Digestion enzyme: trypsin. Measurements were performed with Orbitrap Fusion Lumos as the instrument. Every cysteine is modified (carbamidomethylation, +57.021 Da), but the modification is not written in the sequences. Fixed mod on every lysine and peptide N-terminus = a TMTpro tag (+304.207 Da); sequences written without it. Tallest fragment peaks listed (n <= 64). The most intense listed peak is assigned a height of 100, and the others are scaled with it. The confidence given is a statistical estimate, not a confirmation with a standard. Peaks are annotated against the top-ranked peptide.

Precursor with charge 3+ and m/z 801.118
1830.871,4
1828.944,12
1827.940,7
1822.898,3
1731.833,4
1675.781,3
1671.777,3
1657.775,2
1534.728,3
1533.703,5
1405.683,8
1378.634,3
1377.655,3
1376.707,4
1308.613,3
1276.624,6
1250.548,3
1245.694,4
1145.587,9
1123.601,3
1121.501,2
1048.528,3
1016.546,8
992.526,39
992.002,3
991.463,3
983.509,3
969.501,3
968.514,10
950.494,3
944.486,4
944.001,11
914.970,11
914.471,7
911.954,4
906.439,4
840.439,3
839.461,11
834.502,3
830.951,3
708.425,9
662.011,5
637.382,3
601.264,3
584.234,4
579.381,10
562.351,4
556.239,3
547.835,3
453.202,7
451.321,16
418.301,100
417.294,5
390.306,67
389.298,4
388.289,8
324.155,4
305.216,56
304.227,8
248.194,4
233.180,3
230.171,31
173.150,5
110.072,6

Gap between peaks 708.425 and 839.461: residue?
They sit 131.036 apart, and that matches methionine (M) (residue mass 131.040).

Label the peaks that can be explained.
- y1, 451.321
- y2, 579.381
- y3, 708.425
- y4, 839.461
- y5, 968.514
- y8^2, 830.951
- y10^2, 944.001
- y11^2, 992.526
- b1, 418.301
- y2-17, 562.351
- y5-18, 950.494
- a1, 390.306
- int(PPE), 324.155
- int(PPEE), 453.202
- int(PPEEMK), 1016.546
- intact tag, 305.216

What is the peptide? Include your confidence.
#1 IPPEEMKEMEQK, high

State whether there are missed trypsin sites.
The number of missed sites is 1: after K7.

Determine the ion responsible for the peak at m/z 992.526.
At m/z 992.526: y11^2, corresponding to the last 11 residues (PPEEMKEMEQK), charge 2+.

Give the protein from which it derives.
Cytoplasmic dynein 1 light intermediate chain 1 (Dync1li1, Q8R1Q8), residues 178 to 189.

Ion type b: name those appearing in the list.
b1.